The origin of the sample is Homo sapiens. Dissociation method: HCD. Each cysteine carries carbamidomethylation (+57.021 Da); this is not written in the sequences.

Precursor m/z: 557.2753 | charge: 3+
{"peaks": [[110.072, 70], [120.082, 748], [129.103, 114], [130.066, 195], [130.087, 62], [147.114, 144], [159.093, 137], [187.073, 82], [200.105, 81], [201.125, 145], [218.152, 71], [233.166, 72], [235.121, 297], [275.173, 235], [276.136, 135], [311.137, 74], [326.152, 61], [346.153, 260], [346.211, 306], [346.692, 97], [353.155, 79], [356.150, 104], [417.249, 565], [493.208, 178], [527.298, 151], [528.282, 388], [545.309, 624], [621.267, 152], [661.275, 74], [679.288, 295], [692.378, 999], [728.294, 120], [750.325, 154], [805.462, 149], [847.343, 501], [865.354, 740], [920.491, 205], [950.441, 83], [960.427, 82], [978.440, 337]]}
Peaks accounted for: 147.114 -> y_1, 218.152 -> y_2, 275.173 -> y_3, 346.211 -> y_4, 417.249 -> y_5, 545.309 -> y_6, 692.378 -> y_7, 346.692 -> y_7^2, 805.462 -> y_8, 920.491 -> y_9, 235.121 -> b_2, 493.208 -> b_4, 679.288 -> b_5, 750.325 -> b_6, 865.354 -> b_7, 978.440 -> b_8, 129.103 -> y_1-18, 130.087 -> y_1-17, 201.125 -> y_2-17, 528.282 -> y_6-17, 346.153 -> b_3-18, 661.275 -> b_5-18, 847.343 -> b_7-18, 960.427 -> b_8-18, 950.441 -> a_8, 187.073 -> int AD, 200.105 -> int QA, 276.136 -> int FQ, 356.150 -> int PEE, 728.294 -> int PEEWAD, 110.072 -> imm. H, 120.082 -> imm. F, 159.093 -> imm. W
Assignment: HPEEWADLFQAAGAK [99%]
Modified residues: none
Molecular formula: C76H108N20O23
Monoisotopic mass: 1668.7896 Da
Matched intensity: 92%
Bonds covered: 12 of 14
Protein: Tissue alpha-L-fucosidase (FUCA1, P04066)
Protein positions: 116-130
Organism: Homo sapiens
Neutral mass: 1668.804 Da